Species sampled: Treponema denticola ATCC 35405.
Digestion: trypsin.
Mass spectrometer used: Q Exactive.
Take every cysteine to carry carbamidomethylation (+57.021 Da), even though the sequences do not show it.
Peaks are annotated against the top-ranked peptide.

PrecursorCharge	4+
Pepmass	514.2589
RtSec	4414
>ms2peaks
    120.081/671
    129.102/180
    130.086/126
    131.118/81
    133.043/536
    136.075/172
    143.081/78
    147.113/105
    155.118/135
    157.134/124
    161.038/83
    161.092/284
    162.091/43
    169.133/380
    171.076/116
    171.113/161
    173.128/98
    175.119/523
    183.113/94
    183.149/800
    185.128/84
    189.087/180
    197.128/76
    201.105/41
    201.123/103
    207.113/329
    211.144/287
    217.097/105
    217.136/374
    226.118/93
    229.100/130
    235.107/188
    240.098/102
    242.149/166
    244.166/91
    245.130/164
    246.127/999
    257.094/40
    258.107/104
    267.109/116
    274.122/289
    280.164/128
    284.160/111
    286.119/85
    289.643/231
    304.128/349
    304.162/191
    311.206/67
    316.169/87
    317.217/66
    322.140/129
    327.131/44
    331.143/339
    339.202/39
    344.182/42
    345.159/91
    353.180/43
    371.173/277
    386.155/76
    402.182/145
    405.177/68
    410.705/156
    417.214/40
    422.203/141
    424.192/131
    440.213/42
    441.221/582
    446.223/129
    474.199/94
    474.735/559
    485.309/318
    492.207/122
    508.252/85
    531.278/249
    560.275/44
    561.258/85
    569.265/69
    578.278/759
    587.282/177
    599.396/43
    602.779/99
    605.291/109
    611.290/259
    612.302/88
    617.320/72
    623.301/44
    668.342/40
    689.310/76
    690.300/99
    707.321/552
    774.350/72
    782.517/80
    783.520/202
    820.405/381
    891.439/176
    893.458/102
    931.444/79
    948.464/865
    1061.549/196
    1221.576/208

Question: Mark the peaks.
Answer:
y1 +R 175.119
y2 +E 304.162
y3 +H 441.221
y4 +H 578.278
y4++ 289.643
y5 +E 707.321
y6 +L 820.405
y6++ 410.705
y7 +A 891.439
y7++ 446.223
y8 +G 948.464
y8++ 474.735
y9 +L 1061.549
y9++ 531.278
y10 +C 1221.576
y10++ 611.290
b2 +TS 189.087
b6 623.301
y3-NH3 424.192
y4-NH3 561.258
y5-H2O 689.310
y5-NH3 690.300
y5-H2O++ 345.159
y8-NH3 931.444
y10-NH3++ 602.779
b2-H2O 171.076
b3-H2O 258.107
b4-H2O 405.177
b5-H2O 492.207
b6-H2O 605.291
a2 161.092
internal-AL-CO 157.134
internal-LG 171.113
internal-SL-CO 173.128
internal-SL-H2O 183.113
internal-LP-CO 183.149
internal-AL 185.128
internal-SL 201.123
internal-SF-CO 207.113
internal-LP 211.144
internal-SF-H2O 217.097
internal-SF 235.107
internal-LGA 242.149
internal-IC-CO 246.127
internal-EH 267.109
internal-IC 274.122
internal-SSF-H2O 304.128
internal-SSF 322.140
internal-CLG 331.143
internal-PIC 371.173
internal-CLGA 402.182
F immonium 120.081
C(cam) immonium 133.043

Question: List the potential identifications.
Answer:
1. TSSFSLPICLGALEHHER | very high, 99%
Looks chimeric with: LMAIIPAGLK, charge 2, m/z 513.82; its peaks: y1 147.113, b2 245.130, b3 316.169, y3 317.217, y5 485.309, y8 782.517